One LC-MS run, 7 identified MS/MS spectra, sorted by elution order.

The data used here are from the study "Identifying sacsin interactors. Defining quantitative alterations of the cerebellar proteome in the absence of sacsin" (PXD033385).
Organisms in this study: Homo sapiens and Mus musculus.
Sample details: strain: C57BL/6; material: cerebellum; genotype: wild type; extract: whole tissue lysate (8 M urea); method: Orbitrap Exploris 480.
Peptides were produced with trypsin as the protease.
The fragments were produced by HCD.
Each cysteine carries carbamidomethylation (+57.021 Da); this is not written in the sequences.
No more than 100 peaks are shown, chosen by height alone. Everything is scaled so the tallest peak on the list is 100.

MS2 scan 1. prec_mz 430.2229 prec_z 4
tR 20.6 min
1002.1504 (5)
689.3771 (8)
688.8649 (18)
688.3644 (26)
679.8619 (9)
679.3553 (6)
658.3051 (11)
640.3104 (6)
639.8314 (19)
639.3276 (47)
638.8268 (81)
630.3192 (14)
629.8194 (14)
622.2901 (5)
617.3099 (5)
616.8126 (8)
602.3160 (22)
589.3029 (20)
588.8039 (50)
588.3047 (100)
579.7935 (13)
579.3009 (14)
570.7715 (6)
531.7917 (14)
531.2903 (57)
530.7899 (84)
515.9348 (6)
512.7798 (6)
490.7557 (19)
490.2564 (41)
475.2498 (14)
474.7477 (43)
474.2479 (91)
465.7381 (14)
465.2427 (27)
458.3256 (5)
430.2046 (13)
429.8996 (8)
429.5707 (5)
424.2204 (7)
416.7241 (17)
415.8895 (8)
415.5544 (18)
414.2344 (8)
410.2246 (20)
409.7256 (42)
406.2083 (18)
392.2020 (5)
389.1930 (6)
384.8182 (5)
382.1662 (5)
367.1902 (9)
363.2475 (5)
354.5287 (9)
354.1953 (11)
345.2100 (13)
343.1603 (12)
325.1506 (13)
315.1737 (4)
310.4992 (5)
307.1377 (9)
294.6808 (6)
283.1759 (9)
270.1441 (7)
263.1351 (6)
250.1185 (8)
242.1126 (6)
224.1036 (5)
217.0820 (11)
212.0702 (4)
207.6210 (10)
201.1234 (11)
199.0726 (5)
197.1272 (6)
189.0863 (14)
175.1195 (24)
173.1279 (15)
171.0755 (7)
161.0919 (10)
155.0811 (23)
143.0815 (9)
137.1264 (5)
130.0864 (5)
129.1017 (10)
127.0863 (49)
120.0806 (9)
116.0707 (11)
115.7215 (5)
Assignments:
175.1195,y1 +R
294.6808,y4(2+) +KRE
345.2100,y5(2+) +T
409.7256,y6(2+) +E
474.2479,y7(2+) +E
530.7899,y8(2+) +L
354.1953,y8(3+)
588.3047,y9(2+) +D
638.8268,y10(2+) +T
688.3644,y11(2+) +V
155.0811,b2 +GP
242.1126,b3 +S
343.1603,b4 +T
658.3051,b7 +VTD
629.8194,b12(2+)
465.2427,y7-H2O(2+)
465.7381,y7-NH3(2+)
579.3009,y9-H2O(2+)
579.7935,y9-NH3(2+)
679.3553,y11-H2O(2+)
224.1036,b3-H2O
325.1506,b4-H2O
424.2204,b5-H2O
127.0863,a2
161.0919,ST-CO internal
171.0755,ST-H2O internal
173.1279,TV-CO internal
189.0863,ST internal
199.0726,TD-H2O internal
201.1234,TV internal
217.0820,TD internal
354.5287,y8(3+) M+1
410.2246,y6(2+) M+1
474.7477,y7(2+) M+1
475.2498,y7(2+) M+2
531.2903,y8(2+) M+1
531.7917,y8(2+) M+2
588.8039,y9(2+) M+1
589.3029,y9(2+) M+2
630.3192,b12(2+) M+1
639.3276,y10(2+) M+1
639.8314,y10(2+) M+2
679.8619,y11-H2O(2+) M+1
688.8649,y11(2+) M+1
Proposed peptide: GPSTVTDLEETKRER [very high, 98%]
PTMs: none
Calculated mass: 1716.8642 Da
Precursor error: -1.0 ppm
Source protein: AP-2 complex subunit alpha-2 (Ap2a2, P17427)
Organism: Mus musculus

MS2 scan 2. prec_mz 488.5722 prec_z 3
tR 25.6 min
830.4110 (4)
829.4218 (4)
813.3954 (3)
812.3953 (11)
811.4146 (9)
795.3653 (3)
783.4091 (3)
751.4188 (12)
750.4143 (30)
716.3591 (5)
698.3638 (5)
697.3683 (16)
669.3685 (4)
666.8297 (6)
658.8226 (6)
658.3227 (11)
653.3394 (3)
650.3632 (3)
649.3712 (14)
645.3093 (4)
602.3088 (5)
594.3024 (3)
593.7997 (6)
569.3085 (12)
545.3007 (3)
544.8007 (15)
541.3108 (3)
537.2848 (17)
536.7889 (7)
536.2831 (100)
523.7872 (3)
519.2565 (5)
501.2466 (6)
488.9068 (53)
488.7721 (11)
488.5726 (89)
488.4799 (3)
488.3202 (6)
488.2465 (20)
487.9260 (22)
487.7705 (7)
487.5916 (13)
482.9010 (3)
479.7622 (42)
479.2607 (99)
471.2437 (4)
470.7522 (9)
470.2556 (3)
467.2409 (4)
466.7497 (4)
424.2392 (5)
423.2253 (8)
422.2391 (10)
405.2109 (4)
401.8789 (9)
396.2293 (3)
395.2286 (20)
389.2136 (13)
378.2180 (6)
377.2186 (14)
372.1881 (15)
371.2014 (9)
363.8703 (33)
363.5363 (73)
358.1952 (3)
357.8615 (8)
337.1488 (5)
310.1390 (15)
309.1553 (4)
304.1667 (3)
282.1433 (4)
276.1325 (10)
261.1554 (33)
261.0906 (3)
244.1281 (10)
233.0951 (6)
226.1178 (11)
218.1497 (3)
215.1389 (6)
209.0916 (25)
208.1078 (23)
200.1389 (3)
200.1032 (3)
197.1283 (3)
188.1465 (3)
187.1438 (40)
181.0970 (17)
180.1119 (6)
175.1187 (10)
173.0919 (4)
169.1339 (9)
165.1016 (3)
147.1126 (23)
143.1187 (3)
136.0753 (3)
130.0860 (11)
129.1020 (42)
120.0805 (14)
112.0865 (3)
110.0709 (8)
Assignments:
175.1187,y1 +R
304.1667,y2 +E
226.1178,y3(2+) +F
544.8007,y8(2+)
363.5363,y8(3+)
602.3088,y9(2+) +D
401.8789,y9(3+)
666.8297,y10(2+) +E
261.0906,b2 +ME
645.3093,b10(2+)
536.2831,y8-NH3(2+)
593.7997,y9-NH3(2+)
658.3227,y10-NH3(2+)
233.0951,a2
482.9010,precursor-NH3(3+)
488.5726,precursor(3+)
112.0865,imm R-NH3
120.0805,imm F
363.8703,y8(3+) M+1
488.9068,precursor(3+) M+1
536.7889,y8-NH3(2+) M+1
545.3007,y8(2+) M+1
594.3024,y9-NH3(2+) M+1
658.8226,y10-NH3(2+) M+1
Proposed peptide: MEDPVRERFER [high, 95%]
PTMs: none
Calculated mass: 1462.6987 Da
Precursor error: -2.7 ppm
Source protein: Ankyrin-2 (Ank2, Q8C8R3)
Organism: Mus musculus

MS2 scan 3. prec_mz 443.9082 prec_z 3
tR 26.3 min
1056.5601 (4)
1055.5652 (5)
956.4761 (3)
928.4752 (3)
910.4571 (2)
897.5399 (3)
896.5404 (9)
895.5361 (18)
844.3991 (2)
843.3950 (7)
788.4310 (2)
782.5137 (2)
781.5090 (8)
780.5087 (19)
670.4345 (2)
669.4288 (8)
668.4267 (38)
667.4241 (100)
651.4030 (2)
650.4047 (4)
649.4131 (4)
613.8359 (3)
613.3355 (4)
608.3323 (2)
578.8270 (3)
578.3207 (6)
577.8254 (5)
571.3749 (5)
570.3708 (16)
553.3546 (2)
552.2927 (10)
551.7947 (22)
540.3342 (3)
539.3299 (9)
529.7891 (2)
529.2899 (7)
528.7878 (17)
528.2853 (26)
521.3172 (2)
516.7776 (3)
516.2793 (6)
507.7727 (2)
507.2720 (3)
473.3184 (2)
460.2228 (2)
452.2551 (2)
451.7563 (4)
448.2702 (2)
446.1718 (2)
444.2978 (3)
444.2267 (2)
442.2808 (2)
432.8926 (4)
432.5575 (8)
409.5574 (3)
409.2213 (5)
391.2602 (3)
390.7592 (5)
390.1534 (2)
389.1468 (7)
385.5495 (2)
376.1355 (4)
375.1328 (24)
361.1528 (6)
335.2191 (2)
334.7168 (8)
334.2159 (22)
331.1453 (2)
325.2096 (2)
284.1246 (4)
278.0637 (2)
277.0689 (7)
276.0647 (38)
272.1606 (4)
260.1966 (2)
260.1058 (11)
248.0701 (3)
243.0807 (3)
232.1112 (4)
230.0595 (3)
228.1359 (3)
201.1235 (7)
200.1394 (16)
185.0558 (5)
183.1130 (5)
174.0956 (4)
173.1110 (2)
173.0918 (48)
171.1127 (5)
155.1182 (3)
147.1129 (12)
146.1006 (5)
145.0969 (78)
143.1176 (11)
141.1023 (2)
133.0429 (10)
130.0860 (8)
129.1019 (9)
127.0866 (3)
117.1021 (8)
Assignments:
147.1129,y1 +K
260.1966,y2 +L
451.7563,y8(2+)
516.2793,y9(2+) +E
551.7947,y10(2+) +A
608.3323,y11(2+) +L
228.1359,b2 +NL
843.3950,b8
956.4761,b9 +I
129.1019,y1-H2O
130.0860,y1-NH3
507.2720,y9-H2O(2+)
200.1394,a2
452.2551,y8(2+) M+1
507.7727,y9-H2O(2+) M+1
516.7776,y9(2+) M+1
552.2927,y10(2+) M+1
844.3991,b8 M+1
Proposed peptide: NLAEDRSGINLK [high, 90%]
PTMs: none
Calculated mass: 1328.7048 Da
Precursor error: -1.5 ppm
Looks chimeric with: TAVCDIPPRGLK [z=3] - b2 173.0918, b3 272.1606, y4 473.3184, y5 570.3708, y6 667.4241, y7 780.5087, y8 895.5361, y9 1055.5652

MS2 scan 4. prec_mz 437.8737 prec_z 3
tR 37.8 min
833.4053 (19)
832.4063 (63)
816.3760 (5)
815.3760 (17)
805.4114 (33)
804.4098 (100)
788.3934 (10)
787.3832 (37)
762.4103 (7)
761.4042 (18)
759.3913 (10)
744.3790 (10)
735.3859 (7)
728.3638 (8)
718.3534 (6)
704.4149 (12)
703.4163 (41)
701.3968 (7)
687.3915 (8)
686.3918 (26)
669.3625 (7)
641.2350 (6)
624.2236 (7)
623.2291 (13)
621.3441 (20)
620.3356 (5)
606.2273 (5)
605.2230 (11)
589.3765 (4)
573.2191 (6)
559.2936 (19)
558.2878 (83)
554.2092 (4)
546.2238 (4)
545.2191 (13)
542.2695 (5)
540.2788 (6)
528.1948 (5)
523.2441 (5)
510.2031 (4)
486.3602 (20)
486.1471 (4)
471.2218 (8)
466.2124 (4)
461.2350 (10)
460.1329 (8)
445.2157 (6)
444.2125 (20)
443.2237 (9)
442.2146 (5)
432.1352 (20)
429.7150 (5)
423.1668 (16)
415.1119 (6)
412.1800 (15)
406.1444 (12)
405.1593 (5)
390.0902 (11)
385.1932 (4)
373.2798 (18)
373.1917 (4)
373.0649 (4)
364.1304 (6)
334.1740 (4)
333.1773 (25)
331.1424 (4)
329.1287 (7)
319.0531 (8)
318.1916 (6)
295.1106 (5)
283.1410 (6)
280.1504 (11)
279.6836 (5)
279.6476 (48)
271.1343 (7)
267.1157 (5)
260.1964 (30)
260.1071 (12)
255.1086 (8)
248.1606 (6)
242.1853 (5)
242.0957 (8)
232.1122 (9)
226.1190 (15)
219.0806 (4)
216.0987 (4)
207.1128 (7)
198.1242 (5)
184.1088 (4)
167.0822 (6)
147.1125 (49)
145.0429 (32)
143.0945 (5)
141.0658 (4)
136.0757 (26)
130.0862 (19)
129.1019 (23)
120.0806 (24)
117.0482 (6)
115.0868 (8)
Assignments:
147.1125,y1 +K
333.1773,y3 +GE
461.2350,y4 +Q
558.2878,y5 +P
279.6476,y5(2+)
260.1071,b2 +QM
423.1668,b3 +Y
554.2092,b4 +M
641.2350,b5 +S
129.1019,y1-H2O
130.0862,y1-NH3
443.2237,y4-H2O
444.2125,y4-NH3
540.2788,y5-H2O
271.1343,y5-NH3(2+)
242.0957,b2-H2O
405.1593,b3-H2O
406.1444,b3-NH3
623.2291,b5-H2O
232.1122,a2
283.1410,PQG internal
412.1800,PQGE internal
136.0757,imm Y
280.1504,y5(2+) M+1
445.2157,y4-NH3 M+1
559.2936,y5 M+1
Proposed peptide: QMYMSLPQGEK [very high, 99%]
PTMs: none
Calculated mass: 1310.5999 Da
Precursor error: -0.5 ppm

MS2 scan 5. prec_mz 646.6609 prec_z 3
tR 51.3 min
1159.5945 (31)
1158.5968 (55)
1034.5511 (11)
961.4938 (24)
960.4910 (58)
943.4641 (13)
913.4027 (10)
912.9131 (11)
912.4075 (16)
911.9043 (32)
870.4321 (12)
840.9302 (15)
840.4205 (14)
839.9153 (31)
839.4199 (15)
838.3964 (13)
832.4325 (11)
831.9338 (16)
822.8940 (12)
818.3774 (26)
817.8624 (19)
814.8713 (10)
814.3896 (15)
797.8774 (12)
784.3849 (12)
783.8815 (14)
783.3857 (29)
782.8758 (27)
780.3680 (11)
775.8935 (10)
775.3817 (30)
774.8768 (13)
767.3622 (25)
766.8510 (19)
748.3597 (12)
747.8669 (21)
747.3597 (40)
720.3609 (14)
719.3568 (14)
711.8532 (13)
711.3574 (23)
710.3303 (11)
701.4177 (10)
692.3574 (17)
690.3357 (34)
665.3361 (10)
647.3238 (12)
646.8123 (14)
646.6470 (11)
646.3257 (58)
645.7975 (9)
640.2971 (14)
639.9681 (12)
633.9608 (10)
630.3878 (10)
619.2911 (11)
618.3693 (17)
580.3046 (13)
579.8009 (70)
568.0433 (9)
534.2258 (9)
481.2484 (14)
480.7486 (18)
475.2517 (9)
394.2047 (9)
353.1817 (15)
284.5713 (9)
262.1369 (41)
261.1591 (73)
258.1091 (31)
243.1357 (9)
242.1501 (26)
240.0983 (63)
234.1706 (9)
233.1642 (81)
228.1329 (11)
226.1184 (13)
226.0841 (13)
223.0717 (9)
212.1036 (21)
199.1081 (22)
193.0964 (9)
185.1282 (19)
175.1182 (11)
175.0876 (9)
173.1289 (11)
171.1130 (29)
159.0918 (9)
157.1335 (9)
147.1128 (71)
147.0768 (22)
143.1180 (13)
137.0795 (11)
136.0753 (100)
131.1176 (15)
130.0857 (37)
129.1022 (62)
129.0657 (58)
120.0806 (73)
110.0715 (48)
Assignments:
147.1128,y1 +K
475.2517,y4 +DVN
960.4910,y8
480.7486,y8(2+)
1158.5968,y10 +PT
579.8009,y10(2+)
747.3597,y13(2+) +GYD
782.8758,y14(2+) +A
261.1591,b2 +LF
839.4199,b15(2+)
129.1022,y1-H2O
130.0857,y1-NH3
943.4641,y8-NH3
710.3303,y12-NH3(2+)
233.1642,a2
242.1501,LAG internal
120.0806,imm F
136.0753,imm Y
137.0795,imm Y M+1
481.2484,y8(2+) M+1
580.3046,y10(2+) M+1
747.8669,y13(2+) M+1
839.9153,b15(2+) M+1
840.4205,b15(2+) M+2
961.4938,y8 M+1
1159.5945,y10 M+1
Proposed peptide: LFLAGYDPTPTMRDVNK [very high, 99%]
PTMs: none
Calculated mass: 1936.9717 Da
Precursor error: -5.6 ppm

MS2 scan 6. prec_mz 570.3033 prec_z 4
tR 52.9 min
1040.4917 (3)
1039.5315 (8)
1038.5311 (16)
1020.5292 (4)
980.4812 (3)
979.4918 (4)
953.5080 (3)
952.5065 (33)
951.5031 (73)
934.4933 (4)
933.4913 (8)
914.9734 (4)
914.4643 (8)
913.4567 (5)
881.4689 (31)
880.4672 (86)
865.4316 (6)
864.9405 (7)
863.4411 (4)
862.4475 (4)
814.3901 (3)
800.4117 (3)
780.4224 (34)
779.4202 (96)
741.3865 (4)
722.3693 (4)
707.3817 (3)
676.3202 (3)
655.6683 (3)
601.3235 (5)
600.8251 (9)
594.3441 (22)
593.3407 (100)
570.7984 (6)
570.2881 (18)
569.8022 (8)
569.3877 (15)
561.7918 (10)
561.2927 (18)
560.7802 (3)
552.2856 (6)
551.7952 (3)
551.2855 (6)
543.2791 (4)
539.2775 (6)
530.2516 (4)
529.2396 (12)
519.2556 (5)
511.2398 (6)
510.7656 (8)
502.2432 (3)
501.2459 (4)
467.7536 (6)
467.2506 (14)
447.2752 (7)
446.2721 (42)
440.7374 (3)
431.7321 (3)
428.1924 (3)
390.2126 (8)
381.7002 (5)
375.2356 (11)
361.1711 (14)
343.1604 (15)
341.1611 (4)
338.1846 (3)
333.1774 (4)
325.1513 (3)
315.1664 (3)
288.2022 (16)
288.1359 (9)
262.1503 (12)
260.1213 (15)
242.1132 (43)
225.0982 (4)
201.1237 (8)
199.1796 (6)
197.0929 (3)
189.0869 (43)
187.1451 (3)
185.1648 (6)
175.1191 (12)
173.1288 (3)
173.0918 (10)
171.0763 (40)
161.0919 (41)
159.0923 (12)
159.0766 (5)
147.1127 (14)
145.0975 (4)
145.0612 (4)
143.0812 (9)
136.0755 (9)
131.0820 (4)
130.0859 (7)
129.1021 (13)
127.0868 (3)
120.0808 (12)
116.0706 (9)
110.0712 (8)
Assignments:
175.1191,y1 +R
288.2022,y2 +L
551.2855,y8(2+)
600.8251,y9(2+) +V
707.3817,y11(2+) +NV
800.4117,y13(2+) +EG
864.9405,y14(2+) +E
914.4643,y15(2+) +V
655.6683,y16(3+) +H
722.3693,y18(3+) +LS
865.4316,b8
979.4918,b9 +N
199.1796,a2
110.0712,imm H
159.0923,imm W
601.3235,y9(2+) M+1
914.9734,y15(2+) M+1
Proposed peptide: ILSHVEEGNVVQLDRWDLR [high, 90%]
PTMs: none
Calculated mass: 2277.1866 Da
Precursor error: -1.1 ppm
Source protein: Diacylglycerol kinase zeta (Dgkz, Q80UP3)
Organism: Mus musculus
Looks chimeric with: TSATWFALSR [z=2] - b2 189.0869, b3 260.1213, y2 262.1503, b4 361.1711, y3 375.2356, y4 446.2721, y5 593.3407, y6 779.4202, y7 880.4672, y8 951.5031, y9 1038.5311

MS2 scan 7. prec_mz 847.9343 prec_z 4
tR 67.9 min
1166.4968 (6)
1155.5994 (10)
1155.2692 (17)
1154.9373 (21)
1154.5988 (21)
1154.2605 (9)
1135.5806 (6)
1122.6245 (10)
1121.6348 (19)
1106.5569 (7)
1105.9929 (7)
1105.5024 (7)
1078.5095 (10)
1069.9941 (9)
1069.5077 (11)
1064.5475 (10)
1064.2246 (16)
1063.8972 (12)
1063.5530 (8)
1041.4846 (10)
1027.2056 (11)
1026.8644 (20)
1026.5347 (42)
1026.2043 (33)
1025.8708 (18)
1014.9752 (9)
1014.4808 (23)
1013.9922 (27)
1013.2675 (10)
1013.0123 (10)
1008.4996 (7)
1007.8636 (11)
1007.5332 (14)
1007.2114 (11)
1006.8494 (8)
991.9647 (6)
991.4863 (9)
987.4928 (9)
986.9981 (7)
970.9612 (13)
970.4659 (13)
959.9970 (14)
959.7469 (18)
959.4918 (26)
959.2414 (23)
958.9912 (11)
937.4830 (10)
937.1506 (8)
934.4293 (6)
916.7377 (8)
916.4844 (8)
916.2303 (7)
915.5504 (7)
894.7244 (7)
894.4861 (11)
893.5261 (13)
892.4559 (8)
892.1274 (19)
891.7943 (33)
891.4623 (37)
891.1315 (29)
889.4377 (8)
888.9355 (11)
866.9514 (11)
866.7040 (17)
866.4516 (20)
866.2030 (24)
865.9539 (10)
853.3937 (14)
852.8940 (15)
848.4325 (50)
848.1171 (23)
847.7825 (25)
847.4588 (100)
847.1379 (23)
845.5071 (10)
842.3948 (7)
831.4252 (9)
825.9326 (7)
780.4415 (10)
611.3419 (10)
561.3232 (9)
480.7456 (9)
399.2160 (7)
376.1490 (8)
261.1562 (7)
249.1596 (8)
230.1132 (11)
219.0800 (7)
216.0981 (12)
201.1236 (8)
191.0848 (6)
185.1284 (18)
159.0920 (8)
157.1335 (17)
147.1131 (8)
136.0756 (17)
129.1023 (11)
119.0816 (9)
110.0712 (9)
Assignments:
147.1131,y1 +K
261.1562,y2 +N
831.4252,y15(2+)
888.9355,y16(2+) +D
970.4659,y17(2+) +Y
1013.9922,y18(2+) +S
780.4415,b7
893.5261,b8 +L
1121.6348,b10 +LD
561.3232,b10(2+)
129.1023,y1-H2O
1069.5077,y19-NH3(2+)
249.1596,a2
110.0712,imm H
136.0756,imm Y
889.4377,y16(2+) M+1
970.9612,y17(2+) M+1
Proposed peptide: IYPHGLVLLDLQSYDSDVQGKQETDSLLNK [high, 90%]
PTMs: none
Calculated mass: 3387.7198 Da
Precursor error: -3.5 ppm
Source protein: Spermine synthase (Sms, P97355)
Organism: Mus musculus